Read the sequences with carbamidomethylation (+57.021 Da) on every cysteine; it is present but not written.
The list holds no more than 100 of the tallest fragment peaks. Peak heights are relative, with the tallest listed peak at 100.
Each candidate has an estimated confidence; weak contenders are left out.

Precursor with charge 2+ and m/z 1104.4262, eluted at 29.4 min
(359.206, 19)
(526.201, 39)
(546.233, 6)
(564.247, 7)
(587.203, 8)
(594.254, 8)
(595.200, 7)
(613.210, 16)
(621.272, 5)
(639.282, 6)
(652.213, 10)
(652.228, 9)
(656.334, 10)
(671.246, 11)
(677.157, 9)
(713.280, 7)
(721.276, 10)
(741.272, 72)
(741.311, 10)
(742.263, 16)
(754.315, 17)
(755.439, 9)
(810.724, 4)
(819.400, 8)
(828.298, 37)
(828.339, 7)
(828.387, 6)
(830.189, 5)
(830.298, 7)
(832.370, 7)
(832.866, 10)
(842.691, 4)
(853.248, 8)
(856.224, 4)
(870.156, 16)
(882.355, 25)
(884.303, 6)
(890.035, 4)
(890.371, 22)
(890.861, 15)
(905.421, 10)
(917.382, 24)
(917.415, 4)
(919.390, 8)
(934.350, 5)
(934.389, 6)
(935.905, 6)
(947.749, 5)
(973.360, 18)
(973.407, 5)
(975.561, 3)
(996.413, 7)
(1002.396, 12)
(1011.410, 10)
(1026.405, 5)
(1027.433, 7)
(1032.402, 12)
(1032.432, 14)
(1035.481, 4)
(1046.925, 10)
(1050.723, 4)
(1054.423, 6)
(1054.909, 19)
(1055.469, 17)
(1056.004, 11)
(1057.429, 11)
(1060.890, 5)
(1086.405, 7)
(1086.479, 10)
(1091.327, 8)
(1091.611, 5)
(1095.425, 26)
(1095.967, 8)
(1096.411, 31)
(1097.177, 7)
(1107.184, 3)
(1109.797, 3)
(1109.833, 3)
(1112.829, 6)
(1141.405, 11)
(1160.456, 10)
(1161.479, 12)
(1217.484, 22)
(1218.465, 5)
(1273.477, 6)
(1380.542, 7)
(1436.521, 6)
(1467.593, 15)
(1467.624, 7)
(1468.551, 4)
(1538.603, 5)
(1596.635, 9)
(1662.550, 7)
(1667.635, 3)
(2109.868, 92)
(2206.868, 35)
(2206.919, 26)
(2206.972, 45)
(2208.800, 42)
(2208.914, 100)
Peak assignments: [(359.21, "y3"), (526.20, "y4"), (595.20, "b6-H2O"), (613.21, "b6"), (621.27, "y5-H2O"), (639.28, "y5"), (652.23, "b7-H2O"), (656.33, "y6-H3PO4"), (741.27, "b8"), (754.32, "y6"), (819.40, "y7-H3PO4"), (828.30, "b9"), (890.37, "y16++"), (917.38, "y7"), (973.36, "b10-H2O"), (1032.40, "y8"), (1095.43, "parent-H2O++"), (1160.46, "y9"), (1217.48, "y10"), (1273.48, "b13-H2O"), (1380.54, "y11"), (1436.52, "b14-H2O"), (1467.59, "y12"), (1538.60, "y13")]
ID: [-17.0265]-QDDSPSGASYGQDYDLS[+79.9663]PSR (confidence 0.98)
Modifications: cyclisation to pyroglutamate on the N-terminus and phosphorylation on S17
Elemental formula: C88H127N24O41P
Matched intensity: 31%
Cleavages seen: 13 of 19
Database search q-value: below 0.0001
Protein: Cyclin-dependent kinase 12 (CDK12, Q9NYV4)
Location: 233-252
Observed mass: 2206.838 Da

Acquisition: Species sampled: Homo sapiens. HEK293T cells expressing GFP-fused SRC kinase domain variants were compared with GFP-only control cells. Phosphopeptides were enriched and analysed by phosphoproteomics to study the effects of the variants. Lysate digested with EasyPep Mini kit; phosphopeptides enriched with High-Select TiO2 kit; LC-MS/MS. Experimental condition: strain: HEK293T; material: cell lysate; extract: TiO2 phosphopeptide enrichment. Protease: trypsin.